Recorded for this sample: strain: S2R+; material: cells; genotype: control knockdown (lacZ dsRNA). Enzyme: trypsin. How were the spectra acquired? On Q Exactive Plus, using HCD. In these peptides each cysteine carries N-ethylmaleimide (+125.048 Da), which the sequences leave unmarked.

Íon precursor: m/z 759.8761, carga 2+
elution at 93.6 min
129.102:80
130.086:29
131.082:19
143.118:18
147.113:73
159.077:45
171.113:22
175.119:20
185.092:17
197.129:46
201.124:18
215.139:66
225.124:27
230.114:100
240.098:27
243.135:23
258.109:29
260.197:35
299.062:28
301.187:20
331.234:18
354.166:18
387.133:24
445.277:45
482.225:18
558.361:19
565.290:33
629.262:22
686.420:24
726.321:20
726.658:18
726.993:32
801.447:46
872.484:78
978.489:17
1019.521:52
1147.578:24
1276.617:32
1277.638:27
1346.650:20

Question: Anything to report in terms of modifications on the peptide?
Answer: Yes, report oxidation on M5.

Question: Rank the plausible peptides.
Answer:
  EIEQM(ox)ADQINAIK | 99%

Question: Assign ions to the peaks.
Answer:
* 230.114 = internal EQ-28
* 129.102 = y1-18
* 872.484 = y8
* 147.113 = y1
* 215.139 = a2
* 1019.521 = y9
* 801.447 = y7
* 445.277 = y4
* 260.197 = y2
* 565.290 = y10-18^2
* 1276.617 = y11
* 130.086 = y1-17
* 258.109 = internal EQ
* 225.124 = b2-18
* 240.098 = internal EQ-18
* 1147.578 = y10
* 686.420 = y6
* 243.135 = b2
* 629.262 = b5-18
* 558.361 = y5
* 482.225 = b4-18
* 331.234 = y3
* 354.166 = b3-18